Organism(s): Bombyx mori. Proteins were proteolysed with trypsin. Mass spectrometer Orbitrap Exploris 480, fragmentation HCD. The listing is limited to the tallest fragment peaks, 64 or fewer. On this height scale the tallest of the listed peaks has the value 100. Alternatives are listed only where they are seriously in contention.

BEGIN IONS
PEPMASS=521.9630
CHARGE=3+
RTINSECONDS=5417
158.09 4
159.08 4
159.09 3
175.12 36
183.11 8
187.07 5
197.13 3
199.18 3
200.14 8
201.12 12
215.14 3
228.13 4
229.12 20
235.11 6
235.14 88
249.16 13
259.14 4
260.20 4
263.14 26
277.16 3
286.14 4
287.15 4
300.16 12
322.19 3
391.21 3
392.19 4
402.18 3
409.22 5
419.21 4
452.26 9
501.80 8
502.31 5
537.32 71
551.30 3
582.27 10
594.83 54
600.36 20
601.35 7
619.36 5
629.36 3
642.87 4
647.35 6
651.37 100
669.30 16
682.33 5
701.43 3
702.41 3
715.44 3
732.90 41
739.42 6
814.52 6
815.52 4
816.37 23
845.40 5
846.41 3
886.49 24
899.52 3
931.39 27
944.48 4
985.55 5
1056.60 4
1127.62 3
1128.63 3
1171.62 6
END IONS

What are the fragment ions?
- 175.12: y1 +R
- 452.26: y7++
- 501.80: y8++ +V
- 537.32: y9++ +A
- 594.83: y10++ +D
- 651.37: y11++ +L
- 732.90: y12++ +Y
- 263.14: b2 +VY
- 158.09: y1-NH3
- 259.14: y2-NH3
- 739.42: y6-NH3
- 886.49: y7-NH3
- 985.55: y8-NH3
- 1056.60: y9-NH3
- 1171.62: y10-NH3
- 235.14: a2
- 159.08: int. DA-CO
- 187.07: int. DA
- 197.13: int. LT-H2O
- 200.14: int. NL-CO
- 201.12: int. LD-CO
- 215.14: int. LT
- 228.13: int. NL
- 229.12: int. LD
- 249.16: int. YL-CO
- 277.16: int. YL
- 286.14: int. DAV
- 300.16: int. LDA
- 392.19: int. YLD

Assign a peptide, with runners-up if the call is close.
VYLDAVFRPNLTR
Confidence: very likely

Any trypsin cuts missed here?
None present.

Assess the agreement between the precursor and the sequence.
The calculated m/z comes out at 521.9596, for an error of +6.6 ppm.

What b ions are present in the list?
b2.

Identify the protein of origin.
Presequence protease, mitochondrial (A0A8R2R3P3), residues 160 to 172.